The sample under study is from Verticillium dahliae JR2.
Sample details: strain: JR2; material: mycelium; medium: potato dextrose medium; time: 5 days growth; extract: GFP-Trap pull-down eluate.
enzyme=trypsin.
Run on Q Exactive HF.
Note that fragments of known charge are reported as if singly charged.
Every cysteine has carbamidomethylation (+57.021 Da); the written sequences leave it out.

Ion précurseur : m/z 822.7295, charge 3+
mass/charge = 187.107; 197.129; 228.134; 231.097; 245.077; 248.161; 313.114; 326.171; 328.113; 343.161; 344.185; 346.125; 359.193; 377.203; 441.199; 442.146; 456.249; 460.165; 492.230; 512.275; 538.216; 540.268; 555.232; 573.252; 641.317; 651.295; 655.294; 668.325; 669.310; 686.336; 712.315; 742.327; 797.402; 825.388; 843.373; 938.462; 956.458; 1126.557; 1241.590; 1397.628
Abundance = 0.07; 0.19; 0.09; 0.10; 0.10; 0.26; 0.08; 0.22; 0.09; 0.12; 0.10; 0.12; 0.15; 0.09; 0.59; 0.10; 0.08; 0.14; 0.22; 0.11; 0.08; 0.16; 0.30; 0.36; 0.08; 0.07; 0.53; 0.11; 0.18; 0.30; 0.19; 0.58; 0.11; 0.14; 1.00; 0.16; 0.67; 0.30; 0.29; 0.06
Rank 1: LNDTEIPVEDVDGLLTSYDETK - 99%
Elemental formula: C106H168N24O43
Calculated monoisotopic mass: 2465.1697 Da
Mass error: -1.2 ppm
Explained intensity: 80%
Backbone bonds with an ion: 13 of 21
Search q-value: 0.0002
Annotated peaks: int(PV) (197.129) | b2+ (228.134) | int(TE) (231.097) | int(ED) (245.077) | y2+ (248.161) | int(PVE) (326.171) | int(DTE-H2O) (328.113) | b3+ (343.161) | int(DTE) (346.125) | y3-H2O+ (359.193) | y3+ (377.203) | int(PVED) (441.199) | int(NDTE) (460.165) | y4+ (492.230) | int(PVEDV) (540.268) | b5+ (573.252) | y5+ (655.294) | b6-H2O+ (668.325) | b6-NH3+ (669.310) | b6+ (686.336) | y6+ (742.327) | y7+ (843.373) | y8+ (956.458) | y10+ (1126.557) | y11+ (1241.590)